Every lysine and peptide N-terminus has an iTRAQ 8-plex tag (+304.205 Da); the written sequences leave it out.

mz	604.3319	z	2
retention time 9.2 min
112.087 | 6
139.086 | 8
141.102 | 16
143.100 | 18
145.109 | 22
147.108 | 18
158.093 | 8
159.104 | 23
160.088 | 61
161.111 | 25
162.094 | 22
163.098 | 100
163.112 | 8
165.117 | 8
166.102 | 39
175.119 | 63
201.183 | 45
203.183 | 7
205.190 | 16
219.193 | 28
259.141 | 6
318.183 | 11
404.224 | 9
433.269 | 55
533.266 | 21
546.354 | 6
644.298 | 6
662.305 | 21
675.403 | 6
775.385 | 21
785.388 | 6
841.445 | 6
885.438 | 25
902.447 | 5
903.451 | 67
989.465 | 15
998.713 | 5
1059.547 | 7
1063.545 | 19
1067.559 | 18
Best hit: QIEEQTR (secure)
Modified residues: only the fixed ones
Explained intensity: 26%
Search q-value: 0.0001
Organism: Acanthochromis polyacanthus
Measured neutral mass: 1206.649 Da
Order not shown by the fragments: Q5-T6
Peak assignments:
112.087 | 6 immonium R-NH3
139.086 | 8 ?
141.102 | 16 ?
143.100 | 18 ?
145.109 | 22 ?
147.108 | 18 ?
158.093 | 8 y1-NH3
159.104 | 23 ?
160.088 | 61 ?
161.111 | 25 ?
162.094 | 22 ?
163.098 | 100 ?
163.112 | 8 ?
165.117 | 8 ?
166.102 | 39 ?
175.119 | 63 y1
201.183 | 45 ?
203.183 | 7 ?
205.190 | 16 ?
219.193 | 28 ?
259.141 | 6 y2-NH3
318.183 | 11 ?
404.224 | 9 y3
433.269 | 55 b1
533.266 | 21 y4
546.354 | 6 b2
644.298 | 6 y5-H2O
662.305 | 21 y5
675.403 | 6 b3
775.385 | 21 y6
785.388 | 6 ?
841.445 | 6 ?
885.438 | 25 ?
902.447 | 5 ?
903.451 | 67 ?
989.465 | 15 ?
998.713 | 5 ?
1059.547 | 7 ?
1063.545 | 19 ?
1067.559 | 18 ?

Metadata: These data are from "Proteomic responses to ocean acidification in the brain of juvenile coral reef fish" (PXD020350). The material is from Acanthochromis polyacanthus. Cleavage enzyme: trypsin. Acquired on Q Exactive HF.